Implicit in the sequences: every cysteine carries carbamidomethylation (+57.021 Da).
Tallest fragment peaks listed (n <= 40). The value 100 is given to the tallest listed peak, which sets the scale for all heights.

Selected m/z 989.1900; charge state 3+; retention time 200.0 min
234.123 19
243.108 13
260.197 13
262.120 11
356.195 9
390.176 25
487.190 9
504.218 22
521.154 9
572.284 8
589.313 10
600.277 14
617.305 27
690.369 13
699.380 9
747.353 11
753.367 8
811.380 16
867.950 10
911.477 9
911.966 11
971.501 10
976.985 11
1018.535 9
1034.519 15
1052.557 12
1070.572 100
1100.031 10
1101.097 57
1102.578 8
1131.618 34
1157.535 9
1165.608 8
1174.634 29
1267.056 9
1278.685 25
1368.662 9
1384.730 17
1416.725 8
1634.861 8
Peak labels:
1070.57 → y10+
1101.10 → y21++
1174.63 → y22++
617.31 → b5+
390.18 → b3+
504.22 → b4+
234.12 → a2+
1384.73 → y13+
600.28 → b5-NH3+
243.11 → QN internal
260.20 → y2+
690.37 → y6+
1052.56 → y20++
747.35 → b6-NH3+
262.12 → b2+
589.31 → y5+
487.19 → b4-NH3+
356.20 → QNI internal
1416.73 → y26-H2O++
1634.86 → y15+
1165.61 → y22-H2O++
572.28 → y5-NH3+
Call: NFQNIFPPSATLHLSNIPPSVTVDDLK with an M+1 precursor (prob. 90%)
Modifications: none
Formula: C135H210N34O41
Calculated monoisotopic mass: 2963.5393 Da
Share of listed intensity explained: 67%
Backbone bonds with an ion: 12 of 26
Residues the ladder does not order: N1-F2, P8-L12, H13-L14, S15-I17, P18-V21, V23-D25, L26-K27

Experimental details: Origin (species): Homo sapiens. Sample details: strain: OVISE; material: cultured cells; genotype: ARID1A mutant with tet-inducible wild-type ARID1A; treatment: doxycycline (ARID1A induction); dose: 1 µg/ml; time: 96 h; medium: RPMI 1640 with 10% fetal calf serum. Protease used: trypsin. Peptides were fragmented with HCD.